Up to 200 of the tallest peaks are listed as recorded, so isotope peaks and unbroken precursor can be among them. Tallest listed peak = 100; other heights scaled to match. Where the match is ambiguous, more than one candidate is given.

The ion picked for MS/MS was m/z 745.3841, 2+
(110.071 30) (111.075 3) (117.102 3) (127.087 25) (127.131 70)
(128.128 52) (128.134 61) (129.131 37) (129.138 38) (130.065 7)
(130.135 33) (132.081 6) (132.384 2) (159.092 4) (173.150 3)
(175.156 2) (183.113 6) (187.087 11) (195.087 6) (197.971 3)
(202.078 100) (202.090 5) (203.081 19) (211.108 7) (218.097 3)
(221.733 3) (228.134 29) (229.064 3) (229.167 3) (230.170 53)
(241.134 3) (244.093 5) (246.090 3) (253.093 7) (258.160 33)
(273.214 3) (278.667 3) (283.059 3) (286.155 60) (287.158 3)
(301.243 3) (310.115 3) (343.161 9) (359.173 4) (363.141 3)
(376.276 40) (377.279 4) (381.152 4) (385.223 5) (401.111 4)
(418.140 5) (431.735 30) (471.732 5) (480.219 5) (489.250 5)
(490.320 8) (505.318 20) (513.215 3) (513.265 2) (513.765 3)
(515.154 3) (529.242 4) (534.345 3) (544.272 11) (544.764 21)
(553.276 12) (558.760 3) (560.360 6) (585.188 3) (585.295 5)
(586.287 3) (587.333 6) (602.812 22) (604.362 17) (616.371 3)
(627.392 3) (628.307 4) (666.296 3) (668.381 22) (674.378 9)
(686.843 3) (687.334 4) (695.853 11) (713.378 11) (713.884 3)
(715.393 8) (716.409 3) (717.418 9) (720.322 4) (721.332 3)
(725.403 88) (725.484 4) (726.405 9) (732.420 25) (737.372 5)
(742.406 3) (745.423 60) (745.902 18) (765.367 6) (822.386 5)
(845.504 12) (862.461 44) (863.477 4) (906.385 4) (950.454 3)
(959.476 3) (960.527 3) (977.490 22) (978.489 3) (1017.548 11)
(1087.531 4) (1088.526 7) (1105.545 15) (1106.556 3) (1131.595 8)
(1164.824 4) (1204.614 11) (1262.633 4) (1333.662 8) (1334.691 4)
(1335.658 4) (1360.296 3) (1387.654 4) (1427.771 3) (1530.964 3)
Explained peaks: 110.071 is immonium H, 111.075 is immonium H 13C, 127.131 is reporter ion, 128.128 is reporter ion, 128.134 is reporter ion, 129.131 is reporter ion, 129.138 is reporter ion, 130.135 is reporter ion, 159.092 is immonium W, 195.087 is int HG, 228.134 is int VQ, 230.170 is intact tag, 244.093 is int QD, 253.093 is int DH, 258.160 is a2, 286.155 is b2, 287.158 is b2 13C, 310.115 is int DHG, 343.161 is int VQD, 376.276 is y1, 377.279 is y1 13C, 381.152 is int QDH, 385.223 is b3, 431.735 is y5(2+), 480.219 is int VQDH, 489.250 is y6(2+), 505.318 is y2, 529.242 is int WVQD, 544.272 is y7-H2O(2+), 544.764 is y7-NH3(2+), 553.276 is y7(2+), 602.812 is y8(2+), 628.307 is b5, 668.381 is y3, 686.843 is y9-H2O(2+), 687.334 is y9-NH3(2+), 695.853 is y9(2+), 725.403 is y4, 726.405 is y4 13C, 737.372 is a6, 765.367 is b6, 822.386 is b7, 862.461 is y5, 959.476 is y6-H2O, 977.490 is y6, 978.489 is y6 13C, 1087.531 is y7-H2O, 1088.526 is y7-NH3, 1105.545 is y7, 1106.556 is y7 13C, 1204.614 is y8
Candidates:
1) VWVQDHGYEK[+229.1629] (99%)
Chemical formula: C66[13C]4H101N16[15N]O19
Monoisotopic mass: 1488.7564 Da
Explained intensity: 64%
Precursor neutral mass: 1488.754 Da

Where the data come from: The sample was taken from Chryseobacterium sp. P567. Recorded for this sample: strain: WX1; material: cells; time: 24 h; medium: doxycycline degradation medium. The protease here was trypsin. Fragment spectra were generated by HCD and measured on Orbitrap Exploris 480.